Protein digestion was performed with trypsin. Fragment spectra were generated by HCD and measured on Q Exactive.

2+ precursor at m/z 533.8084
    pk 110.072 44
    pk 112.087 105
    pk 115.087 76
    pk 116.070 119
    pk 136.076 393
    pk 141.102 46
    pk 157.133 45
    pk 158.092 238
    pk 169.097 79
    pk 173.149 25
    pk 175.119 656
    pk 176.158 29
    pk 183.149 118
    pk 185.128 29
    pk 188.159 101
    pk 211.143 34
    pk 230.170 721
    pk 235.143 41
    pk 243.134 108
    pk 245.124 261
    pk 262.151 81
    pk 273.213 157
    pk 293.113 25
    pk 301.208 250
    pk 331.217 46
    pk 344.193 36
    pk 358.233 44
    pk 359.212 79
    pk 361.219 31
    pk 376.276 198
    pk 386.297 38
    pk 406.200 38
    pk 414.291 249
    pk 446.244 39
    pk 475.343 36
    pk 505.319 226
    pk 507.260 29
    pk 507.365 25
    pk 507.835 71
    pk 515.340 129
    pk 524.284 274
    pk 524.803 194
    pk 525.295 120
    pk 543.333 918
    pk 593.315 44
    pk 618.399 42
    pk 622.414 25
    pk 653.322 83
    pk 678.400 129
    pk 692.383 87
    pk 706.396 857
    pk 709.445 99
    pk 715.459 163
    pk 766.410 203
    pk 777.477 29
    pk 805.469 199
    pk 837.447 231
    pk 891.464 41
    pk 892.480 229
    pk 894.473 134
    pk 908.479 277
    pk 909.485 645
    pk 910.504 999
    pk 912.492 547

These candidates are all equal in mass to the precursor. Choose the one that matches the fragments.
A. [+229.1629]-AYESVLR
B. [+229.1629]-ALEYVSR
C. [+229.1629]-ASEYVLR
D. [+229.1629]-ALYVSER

Result: B, [+229.1629]-ALEYVSR. The b and y ion matches total 4 for A, 11 for B, 3 for C and 5 for D.

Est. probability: 99%
Fragment annotation:
- 112.087: imm(R-NH3)
- 136.076: imm(Y)
- 158.092: y1-NH3
- 175.119: y1
- 230.170: whole tag
- 243.134: internal-LE
- 245.124: y2-NH3
- 262.151: y2
- 273.213: a1
- 293.113: internal-EY
- 301.208: b1
- 344.193: y3-NH3
- 361.219: y3
- 386.297: a2
- 406.200: internal-LEY
- 414.291: b2
- 507.260: y4-NH3
- 515.340: a3
- 524.284: y4
- 524.803: p-H2O 2+
- 525.295: p-NH3 2+
- 543.333: b3
- 653.322: y5
- 678.400: a4
- 706.396: b4
- 766.410: y6
- 805.469: b5